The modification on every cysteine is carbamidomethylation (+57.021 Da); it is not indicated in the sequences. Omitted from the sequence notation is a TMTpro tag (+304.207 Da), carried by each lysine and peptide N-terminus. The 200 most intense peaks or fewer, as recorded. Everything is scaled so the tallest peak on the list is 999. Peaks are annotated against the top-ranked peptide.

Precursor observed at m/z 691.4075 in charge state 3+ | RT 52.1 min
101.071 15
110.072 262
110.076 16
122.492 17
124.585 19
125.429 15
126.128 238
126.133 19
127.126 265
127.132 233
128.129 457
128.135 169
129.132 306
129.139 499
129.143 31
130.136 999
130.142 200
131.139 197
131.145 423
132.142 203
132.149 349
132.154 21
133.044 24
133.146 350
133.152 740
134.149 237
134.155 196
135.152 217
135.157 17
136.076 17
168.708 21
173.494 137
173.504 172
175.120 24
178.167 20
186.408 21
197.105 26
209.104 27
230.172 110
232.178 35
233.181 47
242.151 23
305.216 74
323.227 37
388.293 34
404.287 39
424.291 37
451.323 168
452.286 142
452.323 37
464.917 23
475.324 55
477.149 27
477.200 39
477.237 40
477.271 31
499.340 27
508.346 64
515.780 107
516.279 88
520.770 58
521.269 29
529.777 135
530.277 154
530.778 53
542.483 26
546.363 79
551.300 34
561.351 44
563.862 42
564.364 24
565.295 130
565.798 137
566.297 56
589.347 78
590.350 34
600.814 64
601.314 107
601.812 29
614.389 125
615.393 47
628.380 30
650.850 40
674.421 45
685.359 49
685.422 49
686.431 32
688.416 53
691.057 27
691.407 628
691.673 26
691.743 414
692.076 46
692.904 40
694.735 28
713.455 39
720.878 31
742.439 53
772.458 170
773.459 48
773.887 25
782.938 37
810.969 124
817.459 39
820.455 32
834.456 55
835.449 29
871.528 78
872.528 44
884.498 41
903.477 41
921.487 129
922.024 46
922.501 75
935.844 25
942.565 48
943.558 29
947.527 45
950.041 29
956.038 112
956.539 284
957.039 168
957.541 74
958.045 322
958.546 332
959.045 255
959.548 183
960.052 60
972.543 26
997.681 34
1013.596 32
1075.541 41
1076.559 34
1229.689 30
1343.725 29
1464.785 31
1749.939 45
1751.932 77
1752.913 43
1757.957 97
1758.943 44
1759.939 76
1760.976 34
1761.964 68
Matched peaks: 110.072 immonium H | 126.128 reporter | 126.133 reporter | 127.126 reporter | 127.132 reporter | 128.129 reporter | 128.135 reporter | 129.132 reporter | 129.139 reporter | 129.143 reporter | 130.136 reporter | 130.142 reporter | 131.139 reporter | 131.145 reporter | 132.142 reporter | 132.149 reporter | 132.154 reporter | 133.146 reporter | 133.152 reporter | 134.149 reporter | 134.155 reporter | 135.152 reporter | 135.157 reporter | 305.216 cleaved tag | 424.291 a1 | 451.323 y1 | 452.286 b1 | 452.323 y1 isotope | 499.340 y4++ | 508.346 y2 | 561.351 a2 | 563.862 y5++ | 564.364 y5++ isotope | 589.347 b2 | 590.350 b2 isotope | 628.380 y6++ | 688.416 b3 | 691.407 precursor+++ | 691.743 precursor+++ isotope | 692.076 precursor+++ 2nd isotope | 742.439 y8++ | 782.938 b8++ | 810.969 y9++ | 817.459 b4 | 997.681 y4 | 1075.541 b6
Potential peptides:
- FHVEEEGKGK (highly likely)
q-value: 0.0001 | Order not fixed by the main ion series: G7-K8
Another precursor seems to contribute: VAAQCSHAAVSAYK (3+, m/z 691.05): 475.324 b2 | 546.363 b3 | 614.389 y2 | 674.421 b4 | 685.422 y3 | 772.458 y4 | 834.456 b5 | 871.528 y5 | 921.487 b6 | 942.565 y6 | 1013.596 y7

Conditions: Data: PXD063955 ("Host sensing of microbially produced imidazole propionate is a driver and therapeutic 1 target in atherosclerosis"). The sample is from Mus musculus. The digestion used trypsin. Run on Orbitrap Fusion, fragmented with HCD.